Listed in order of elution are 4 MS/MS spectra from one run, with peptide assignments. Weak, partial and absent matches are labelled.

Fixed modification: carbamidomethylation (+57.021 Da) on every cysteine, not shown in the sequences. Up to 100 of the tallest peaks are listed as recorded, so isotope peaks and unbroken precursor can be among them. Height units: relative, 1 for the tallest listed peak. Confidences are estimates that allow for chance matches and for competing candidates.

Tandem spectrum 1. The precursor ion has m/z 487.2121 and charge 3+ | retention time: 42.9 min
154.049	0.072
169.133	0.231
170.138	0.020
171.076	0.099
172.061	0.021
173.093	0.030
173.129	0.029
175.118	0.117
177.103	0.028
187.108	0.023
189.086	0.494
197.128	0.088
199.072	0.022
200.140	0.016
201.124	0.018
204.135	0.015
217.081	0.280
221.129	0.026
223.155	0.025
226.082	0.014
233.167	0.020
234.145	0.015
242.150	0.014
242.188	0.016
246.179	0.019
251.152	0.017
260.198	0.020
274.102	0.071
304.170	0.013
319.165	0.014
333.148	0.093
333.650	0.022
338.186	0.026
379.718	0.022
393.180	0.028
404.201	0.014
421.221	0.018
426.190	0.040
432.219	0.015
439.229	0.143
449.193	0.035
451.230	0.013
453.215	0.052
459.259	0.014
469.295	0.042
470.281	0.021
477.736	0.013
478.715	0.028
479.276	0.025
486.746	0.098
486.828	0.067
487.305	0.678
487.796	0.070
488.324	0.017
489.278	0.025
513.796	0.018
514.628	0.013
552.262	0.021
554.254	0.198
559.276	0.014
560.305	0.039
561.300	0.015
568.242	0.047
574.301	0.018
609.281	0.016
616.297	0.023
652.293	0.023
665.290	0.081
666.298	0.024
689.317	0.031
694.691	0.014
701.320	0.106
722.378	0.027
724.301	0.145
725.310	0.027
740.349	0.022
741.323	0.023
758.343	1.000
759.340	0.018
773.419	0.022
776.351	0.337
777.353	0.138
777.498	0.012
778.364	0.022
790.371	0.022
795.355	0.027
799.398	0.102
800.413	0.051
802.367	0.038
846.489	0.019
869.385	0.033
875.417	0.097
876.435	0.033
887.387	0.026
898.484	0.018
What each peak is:
* 175.118 = y1
* 333.148 = y5++
* 333.650 = y5++ M+1
* 404.201 = b3-NH3
* 421.221 = b3
* 453.215 = y3
* 552.262 = b4
* 568.242 = y4
* 609.281 = b5
* 665.290 = y5
* 666.298 = y5 M+1
* 724.301 = b6
* 725.310 = b6 M+1
* 795.355 = b7
Peptide: RYTMGDAPDYDR
Confidence in the match: very likely
Precursor error: -3.6 ppm | Share of listed intensity explained: 11% | Order not fixed by the main ion series: R1-T3, Y10-D11
Likely interfering peptide: SEGFDTYR/2 at m/z 487.71, with b2 217.081, b3 274.102, y3 439.229, y4 554.254, y7 887.387

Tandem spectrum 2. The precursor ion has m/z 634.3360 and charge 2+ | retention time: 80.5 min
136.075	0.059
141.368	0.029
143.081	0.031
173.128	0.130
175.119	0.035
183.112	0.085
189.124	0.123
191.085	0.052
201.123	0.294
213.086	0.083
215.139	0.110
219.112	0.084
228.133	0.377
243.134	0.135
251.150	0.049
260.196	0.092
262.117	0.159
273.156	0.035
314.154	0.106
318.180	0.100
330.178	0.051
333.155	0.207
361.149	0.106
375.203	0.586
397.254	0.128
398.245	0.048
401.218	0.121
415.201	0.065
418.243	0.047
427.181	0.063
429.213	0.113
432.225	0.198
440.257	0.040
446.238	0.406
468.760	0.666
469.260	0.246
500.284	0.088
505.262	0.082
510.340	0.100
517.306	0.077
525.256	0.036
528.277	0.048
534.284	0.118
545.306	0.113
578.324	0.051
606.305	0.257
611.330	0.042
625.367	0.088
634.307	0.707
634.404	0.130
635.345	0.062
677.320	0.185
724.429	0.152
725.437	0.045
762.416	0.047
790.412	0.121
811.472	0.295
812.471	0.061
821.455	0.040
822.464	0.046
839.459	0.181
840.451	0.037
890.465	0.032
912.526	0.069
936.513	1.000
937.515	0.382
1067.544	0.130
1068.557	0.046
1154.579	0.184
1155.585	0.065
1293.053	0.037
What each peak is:
* 173.128 = a2
* 183.112 = b2-H2O
* 201.123 = b2
* 213.086 = PD internal
* 251.150 = LH internal
* 260.196 = y2
* 314.154 = b3-H2O
* 397.254 = y3
* 401.218 = a4
* 427.181 = PDVD internal
* 429.213 = b4
* 468.760 = y8++
* 469.260 = y8++ M+1
* 510.340 = y4
* 534.284 = y9++
* 625.367 = y5
* 677.320 = PDVDLH internal
* 724.429 = y6
* 725.437 = y6 M+1
* 821.455 = y7-H2O
* 839.459 = y7
* 936.513 = y8
* 937.515 = y8 M+1
* 1067.544 = y9
* 1154.579 = y10
* 1155.585 = y10 M+1
Peptide: ISMPDVDLHIK
Confidence in the match: toss-up
Other contenders: ISMPDVDLHLK, toss-up
I/L variants: identical fragment masses.

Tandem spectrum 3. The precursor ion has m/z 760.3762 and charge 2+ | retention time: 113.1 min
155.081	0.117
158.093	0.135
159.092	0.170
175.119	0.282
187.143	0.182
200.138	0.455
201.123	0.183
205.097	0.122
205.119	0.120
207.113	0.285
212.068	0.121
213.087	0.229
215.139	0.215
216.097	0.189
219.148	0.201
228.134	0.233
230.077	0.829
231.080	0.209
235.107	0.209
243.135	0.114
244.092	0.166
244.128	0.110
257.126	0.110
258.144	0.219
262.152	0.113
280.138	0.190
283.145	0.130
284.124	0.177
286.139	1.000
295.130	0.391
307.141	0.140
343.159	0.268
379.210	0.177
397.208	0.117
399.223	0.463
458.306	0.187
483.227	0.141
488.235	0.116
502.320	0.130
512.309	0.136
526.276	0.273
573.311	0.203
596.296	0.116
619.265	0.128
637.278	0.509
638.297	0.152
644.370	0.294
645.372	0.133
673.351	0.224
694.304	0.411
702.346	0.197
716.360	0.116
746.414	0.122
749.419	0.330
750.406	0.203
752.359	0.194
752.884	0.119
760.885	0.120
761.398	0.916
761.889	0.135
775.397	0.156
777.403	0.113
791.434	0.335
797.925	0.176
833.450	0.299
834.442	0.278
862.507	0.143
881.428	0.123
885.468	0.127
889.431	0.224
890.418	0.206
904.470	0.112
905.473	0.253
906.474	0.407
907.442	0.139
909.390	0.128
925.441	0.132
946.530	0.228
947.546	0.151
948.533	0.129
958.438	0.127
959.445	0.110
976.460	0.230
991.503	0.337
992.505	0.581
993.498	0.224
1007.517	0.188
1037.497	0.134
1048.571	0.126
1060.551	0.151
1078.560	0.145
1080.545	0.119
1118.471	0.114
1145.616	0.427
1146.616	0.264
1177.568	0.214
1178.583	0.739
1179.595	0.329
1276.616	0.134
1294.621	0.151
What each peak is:
* 158.093 = y1-NH3
* 159.092 = immonium W
* 175.119 = y1
* 212.068 = b2-H2O
* 230.077 = b2
* 231.080 = b2 M+1
* 262.152 = y2
* 343.159 = b3
* 746.414 = y6
* 833.450 = y7
* 904.470 = y8
* 991.503 = y9
* 1177.568 = y10
Peptide: DNIWSASEELLSR
Confidence in the match: very likely
Precursor error: +4.2 ppm | Share of listed intensity explained: 14% | Order not fixed by the main ion series: D1-N2, E8-L11

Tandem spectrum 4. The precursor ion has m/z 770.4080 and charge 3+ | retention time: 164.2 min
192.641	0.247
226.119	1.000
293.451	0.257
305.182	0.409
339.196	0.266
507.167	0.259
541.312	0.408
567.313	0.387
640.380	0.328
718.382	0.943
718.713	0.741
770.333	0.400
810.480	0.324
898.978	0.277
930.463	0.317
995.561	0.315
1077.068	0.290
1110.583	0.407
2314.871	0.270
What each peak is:
* 226.119 = PQ internal
* 305.182 = y3
* 541.312 = y5
* 567.313 = PQIEV internal
* 640.380 = y6
* 718.382 = y20+++
* 718.713 = y20+++ M+1
* 810.480 = y8
* 898.978 = y17-H2O++
* 995.561 = y10
* 1077.068 = y20++
* 1110.583 = y11
Peptide: GVPQIEVTFDLDANGIVHVSAK
Confidence in the match: toss-up
Other contenders: GVPQIEVTFDIDANGIVHVSAK, toss-up
I/L variants: identical fragment masses.

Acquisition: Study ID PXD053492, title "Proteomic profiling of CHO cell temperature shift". The biological material was derived from Cricetulus griseus. The sample: strain: CHO-K1 (monoclonal antibody producing); material: cells; medium: SFM-II; treatment: temperature shift to 31 °C. Proteins were proteolysed with trypsin. Measured on Orbitrap Eclipse (HCD).